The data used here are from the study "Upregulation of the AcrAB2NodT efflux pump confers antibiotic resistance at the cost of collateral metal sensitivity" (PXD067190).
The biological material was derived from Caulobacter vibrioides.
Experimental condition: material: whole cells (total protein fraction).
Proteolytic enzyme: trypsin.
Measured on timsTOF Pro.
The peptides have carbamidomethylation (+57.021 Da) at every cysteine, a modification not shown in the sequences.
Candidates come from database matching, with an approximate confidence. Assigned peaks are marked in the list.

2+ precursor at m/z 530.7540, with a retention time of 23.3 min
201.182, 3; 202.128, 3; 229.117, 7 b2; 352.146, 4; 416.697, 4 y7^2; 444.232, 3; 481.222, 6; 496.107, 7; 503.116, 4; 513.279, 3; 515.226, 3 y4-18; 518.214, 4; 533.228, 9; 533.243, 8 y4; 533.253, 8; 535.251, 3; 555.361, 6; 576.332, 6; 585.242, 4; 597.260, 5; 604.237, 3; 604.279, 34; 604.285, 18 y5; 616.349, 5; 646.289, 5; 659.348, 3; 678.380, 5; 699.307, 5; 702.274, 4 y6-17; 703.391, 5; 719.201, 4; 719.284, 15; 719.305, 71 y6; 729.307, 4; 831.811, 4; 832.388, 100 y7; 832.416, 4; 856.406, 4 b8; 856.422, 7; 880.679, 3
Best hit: DILDAGRDW
Assignment confidence: 0.99
Elemental formula: C46H69N13O16
Calculated monoisotopic mass: 1059.4985 Da
Precursor error: -4.8 ppm
Explained intensity: 55%
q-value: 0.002
Protein match: NADH-quinone oxidoreductase subunit F (CA606_04990, A0A290MX15)
Position in protein: 37-45
Protein's organism: Caulobacter vibrioides
Neutral mass: 1059.493 Da
Order taken from the database: D1-I2, G6-D8